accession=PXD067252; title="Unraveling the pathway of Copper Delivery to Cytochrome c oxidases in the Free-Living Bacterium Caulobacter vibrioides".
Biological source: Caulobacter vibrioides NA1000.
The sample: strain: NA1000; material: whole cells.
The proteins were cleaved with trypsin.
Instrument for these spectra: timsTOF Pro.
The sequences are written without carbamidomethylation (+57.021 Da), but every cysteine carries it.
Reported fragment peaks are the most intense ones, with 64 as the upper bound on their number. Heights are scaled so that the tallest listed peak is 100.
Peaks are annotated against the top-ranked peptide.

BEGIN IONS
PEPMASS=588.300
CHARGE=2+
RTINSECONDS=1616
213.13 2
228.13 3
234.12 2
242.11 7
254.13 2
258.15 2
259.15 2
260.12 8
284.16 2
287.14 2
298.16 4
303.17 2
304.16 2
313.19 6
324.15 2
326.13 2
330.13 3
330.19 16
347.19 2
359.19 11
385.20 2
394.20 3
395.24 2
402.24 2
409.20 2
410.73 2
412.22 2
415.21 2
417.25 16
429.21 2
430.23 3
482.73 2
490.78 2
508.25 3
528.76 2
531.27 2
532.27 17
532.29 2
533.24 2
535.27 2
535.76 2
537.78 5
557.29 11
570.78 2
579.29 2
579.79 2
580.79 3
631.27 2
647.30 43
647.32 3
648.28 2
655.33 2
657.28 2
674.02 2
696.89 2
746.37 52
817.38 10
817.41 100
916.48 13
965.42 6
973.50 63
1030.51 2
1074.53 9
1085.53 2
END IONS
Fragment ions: {"y(2) +ER": 304.16, "y(3) +L": 417.25, "y(4) +D": 532.27, "y(5) +D": 647.30, "y(5)²⁺": 324.15, "y(6) +V": 746.37, "y(7) +A": 817.41, "y(7)²⁺": 409.20, "y(8) +V": 916.48, "y(9) +G": 973.50, "y(10)²⁺ +T": 537.78, "b(3) +TTG": 260.12, "b(4) +V": 359.19, "b(5) +A": 430.23, "y(2)-NH3": 287.14, "y(10)-H2O²⁺": 528.76, "b(3)-H2O": 242.11, "b(5)-H2O": 412.22, "a(5)": 402.24, "p-H2O²⁺": 579.29, "internal GVA": 228.13, "internal VDD": 330.13, "p-H2O²⁺ isotope": 579.79}
Possible sequences:
1. TTGVAVDDLER, 99%
PTMs: none
Elemental formula: C48H82N14O20
Backbone bonds with an ion: 9 of 10
Protein's organism: Caulobacter vibrioides
Order taken from the database: E10-R11